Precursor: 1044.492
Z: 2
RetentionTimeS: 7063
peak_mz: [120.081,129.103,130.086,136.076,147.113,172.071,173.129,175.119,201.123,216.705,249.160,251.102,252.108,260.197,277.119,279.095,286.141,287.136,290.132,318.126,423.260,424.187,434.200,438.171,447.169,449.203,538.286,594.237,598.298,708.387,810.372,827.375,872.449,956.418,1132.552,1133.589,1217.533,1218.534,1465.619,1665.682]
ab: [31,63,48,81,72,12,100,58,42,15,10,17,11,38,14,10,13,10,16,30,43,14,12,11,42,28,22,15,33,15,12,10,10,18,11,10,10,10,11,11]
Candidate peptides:
- TVGNFGNHEFNYGLDYLK, probability 99%
PTMs: none | Theoretical neutral mass: 2086.9749 Da | Share of listed intensity explained: 69% | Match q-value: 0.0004 | From protein: 2',3'-cyclic-nucleotide 2'-phosphodiesterase/3'-nucleotidase (cpdB, B4F2Y1) | Residues: 112-129 | Order not fixed by the main ion series: T1-V2, G3-H8, F10-N11, G13-L14
Ion assignments: 120.081 = immonium F, 129.103 = y1-H2O, 130.086 = y1-NH3, 136.076 = immonium Y, 147.113 = y1, 172.071 = internal-GN, 173.129 = a2, 201.123 = b2, 251.102 = internal-DY-CO, 252.108 = internal-NH, 260.197 = y2, 277.119 = internal-EF, 279.095 = internal-DY, 286.141 = internal-GLD, 423.260 = y3, 438.171 = internal-GNHE, 449.203 = internal-YGLD, 538.286 = y4, 708.387 = y6, 827.375 = b8, 956.418 = b9, 1217.533 = b11, 1218.534 = b11+i

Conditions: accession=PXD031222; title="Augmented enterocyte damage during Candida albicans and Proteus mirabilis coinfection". Organisms in this study: Candida albicans and Proteus mirabilis HI4320. Protein cleavage by trypsin. Mass spectrometer: Q Exactive HF.